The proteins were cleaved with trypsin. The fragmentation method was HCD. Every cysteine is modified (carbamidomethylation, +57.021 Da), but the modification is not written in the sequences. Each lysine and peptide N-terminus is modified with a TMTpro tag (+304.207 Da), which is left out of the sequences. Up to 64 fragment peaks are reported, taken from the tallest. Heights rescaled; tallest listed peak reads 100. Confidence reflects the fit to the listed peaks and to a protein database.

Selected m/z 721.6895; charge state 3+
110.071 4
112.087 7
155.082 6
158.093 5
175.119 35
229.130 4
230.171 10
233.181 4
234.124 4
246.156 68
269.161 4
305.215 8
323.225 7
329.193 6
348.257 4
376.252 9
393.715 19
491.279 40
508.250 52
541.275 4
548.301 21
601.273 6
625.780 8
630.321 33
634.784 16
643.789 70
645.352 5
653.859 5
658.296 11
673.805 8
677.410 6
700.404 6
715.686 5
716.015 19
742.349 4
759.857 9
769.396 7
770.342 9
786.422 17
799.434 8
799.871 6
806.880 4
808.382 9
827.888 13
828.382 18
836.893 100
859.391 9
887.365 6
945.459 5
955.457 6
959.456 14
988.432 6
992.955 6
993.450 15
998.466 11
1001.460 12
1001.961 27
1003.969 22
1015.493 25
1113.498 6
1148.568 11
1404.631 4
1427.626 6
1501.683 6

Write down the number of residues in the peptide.
Residues: 19.

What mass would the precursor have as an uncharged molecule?
The expression (m/z − 1.00728) × 3 evaluates to 2162.047 Da.

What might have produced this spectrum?
1. ADGPPGPHDGGDRPSAEAR, near certain, 99%

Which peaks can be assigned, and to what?
175.119 = y1, 246.156 = y2, 630.321 = y6, 786.422 = y7, 393.715 = y7^2+, 1015.493 = y10, 508.250 = y10^2+, 759.857 = y15^2+, 808.382 = y16^2+, 836.893 = y17^2+, 376.252 = b1, 491.279 = b2, 548.301 = b3, 645.352 = b4, 799.434 = b6, 1148.568 = b9, 959.456 = b17^2+, 158.093 = y1-NH3, 229.130 = y2-NH3, 769.396 = y7-NH3, 998.466 = y10-NH3, 1113.498 = y11-NH3, 625.780 = y12-NH3^2+, 1404.631 = y14-NH3, 1501.683 = y15-NH3, 799.871 = y16-NH3^2+, 827.888 = y17-H2O^2+, 828.382 = y17-NH3^2+, 348.257 = a1, 715.686 = precursor-H2O^3+, 716.015 = precursor-NH3^3+, 155.082 = int. GP, 601.273 = int. PPGPHD, 110.071 = imm. H, 112.087 = imm. R-NH3, 305.215 = whole tag

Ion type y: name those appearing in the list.
y1, y2, y6, y7, y10, y15, y16 and y17.